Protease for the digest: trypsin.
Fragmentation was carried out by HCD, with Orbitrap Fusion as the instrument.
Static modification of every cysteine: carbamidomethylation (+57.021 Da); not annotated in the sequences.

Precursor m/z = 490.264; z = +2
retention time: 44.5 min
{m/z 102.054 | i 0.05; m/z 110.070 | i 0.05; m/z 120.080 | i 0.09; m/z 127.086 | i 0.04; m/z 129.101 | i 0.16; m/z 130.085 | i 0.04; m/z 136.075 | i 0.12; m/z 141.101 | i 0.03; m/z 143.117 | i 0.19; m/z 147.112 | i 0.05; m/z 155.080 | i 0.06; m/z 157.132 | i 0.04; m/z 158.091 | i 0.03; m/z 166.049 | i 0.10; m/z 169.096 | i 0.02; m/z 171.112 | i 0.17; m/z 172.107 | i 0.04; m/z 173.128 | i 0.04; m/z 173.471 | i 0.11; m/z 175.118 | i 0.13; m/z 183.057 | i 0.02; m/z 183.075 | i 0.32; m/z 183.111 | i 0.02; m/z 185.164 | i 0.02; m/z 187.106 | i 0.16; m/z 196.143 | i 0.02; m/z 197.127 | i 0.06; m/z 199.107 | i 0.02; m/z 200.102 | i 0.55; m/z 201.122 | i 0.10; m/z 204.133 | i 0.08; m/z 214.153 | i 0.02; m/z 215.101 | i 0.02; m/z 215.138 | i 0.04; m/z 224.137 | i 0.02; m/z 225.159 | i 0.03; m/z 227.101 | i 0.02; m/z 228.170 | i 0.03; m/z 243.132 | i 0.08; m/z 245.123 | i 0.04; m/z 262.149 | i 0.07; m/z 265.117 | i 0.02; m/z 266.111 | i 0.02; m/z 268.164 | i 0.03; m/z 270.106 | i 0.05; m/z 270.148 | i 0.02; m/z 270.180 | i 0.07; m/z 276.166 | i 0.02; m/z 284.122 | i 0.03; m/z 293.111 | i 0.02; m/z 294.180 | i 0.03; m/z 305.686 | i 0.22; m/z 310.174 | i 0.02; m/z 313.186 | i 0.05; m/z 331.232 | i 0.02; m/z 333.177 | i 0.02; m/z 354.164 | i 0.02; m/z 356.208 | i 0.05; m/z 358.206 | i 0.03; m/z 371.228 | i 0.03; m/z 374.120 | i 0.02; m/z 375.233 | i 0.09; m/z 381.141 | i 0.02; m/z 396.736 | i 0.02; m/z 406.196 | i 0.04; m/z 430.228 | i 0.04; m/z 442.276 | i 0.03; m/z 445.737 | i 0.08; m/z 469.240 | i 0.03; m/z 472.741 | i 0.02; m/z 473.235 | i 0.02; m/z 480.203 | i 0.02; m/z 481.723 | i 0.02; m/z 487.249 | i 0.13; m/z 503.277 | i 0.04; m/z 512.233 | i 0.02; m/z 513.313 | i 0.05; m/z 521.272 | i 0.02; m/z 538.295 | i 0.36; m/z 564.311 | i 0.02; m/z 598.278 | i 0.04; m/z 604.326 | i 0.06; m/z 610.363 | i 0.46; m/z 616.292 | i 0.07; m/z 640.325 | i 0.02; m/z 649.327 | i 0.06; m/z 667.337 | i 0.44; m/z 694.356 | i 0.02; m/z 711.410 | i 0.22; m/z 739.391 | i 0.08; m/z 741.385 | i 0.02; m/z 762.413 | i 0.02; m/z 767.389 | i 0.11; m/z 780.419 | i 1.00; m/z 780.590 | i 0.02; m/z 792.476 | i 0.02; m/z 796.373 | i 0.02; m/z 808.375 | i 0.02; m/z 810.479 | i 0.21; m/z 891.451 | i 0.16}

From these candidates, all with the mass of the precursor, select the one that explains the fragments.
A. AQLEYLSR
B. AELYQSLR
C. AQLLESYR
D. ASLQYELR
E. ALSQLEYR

AQLEYLSR, option A.

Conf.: 0.99
Peak identities: 175.118 = y1; 262.149 = y2; 375.233 = y3; 538.295 = y4; 667.337 = y5; 780.419 = y6; 200.102 = b2; 313.186 = b3; 158.091 = y1-NH3; 245.123 = y2-NH3; 358.206 = y3-NH3; 521.272 = y4-NH3; 649.327 = y5-H2O; 762.413 = y6-H2O; 891.451 = y7-NH3; 445.737 = y7-H2O²⁺; 183.075 = b2-NH3; 172.107 = a2; 173.128 = internal LS-CO; 183.111 = internal LS-H2O; 201.122 = internal LS; 215.138 = internal LE-CO; 243.132 = internal LE; 265.117 = internal EY-CO; 293.111 = internal EY; 406.196 = internal LEY; 102.054 = E immonium; 136.075 = Y immonium
Probably co-isolated: VKIEGPDIEGPEGK (3+), giving 147.112 = y1; 204.133 = y2; 228.170 = b2; 333.177 = y3; 430.228 = y4; 487.249 = y5; 616.292 = y6; 739.391 = b7